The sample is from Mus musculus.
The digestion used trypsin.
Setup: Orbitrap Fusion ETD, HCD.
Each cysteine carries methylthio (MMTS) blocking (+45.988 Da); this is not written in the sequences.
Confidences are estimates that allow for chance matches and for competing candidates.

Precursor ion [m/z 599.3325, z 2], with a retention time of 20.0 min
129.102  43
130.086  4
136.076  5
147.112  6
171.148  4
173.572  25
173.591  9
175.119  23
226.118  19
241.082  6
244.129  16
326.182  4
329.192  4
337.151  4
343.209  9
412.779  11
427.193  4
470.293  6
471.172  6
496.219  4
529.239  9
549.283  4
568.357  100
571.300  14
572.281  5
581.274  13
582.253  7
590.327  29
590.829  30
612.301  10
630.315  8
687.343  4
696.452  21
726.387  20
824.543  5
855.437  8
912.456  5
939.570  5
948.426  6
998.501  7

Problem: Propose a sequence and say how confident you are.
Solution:
1) EEDKKPKPAR, very strong

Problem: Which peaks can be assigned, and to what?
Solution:
- y1, 175.119
- b2-H2O, 241.082
- int DK, 244.129
- y3-NH3, 326.182
- y3, 343.209
- y7^2+, 412.779
- y8^2+, 470.293
- y5, 568.357
- parent-H2O^2+, 590.327
- parent-NH3^2+, 590.829
- b5-H2O, 612.301
- b5, 630.315
- y6, 696.452
- y7, 824.543
- y8, 939.570

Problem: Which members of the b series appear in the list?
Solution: b5.

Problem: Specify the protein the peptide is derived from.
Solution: Hypoxia up-regulated protein 1 (Hyou1, Q9JKR6), residues 682 to 691.

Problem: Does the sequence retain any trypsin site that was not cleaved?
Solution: 1, C-terminal to K4.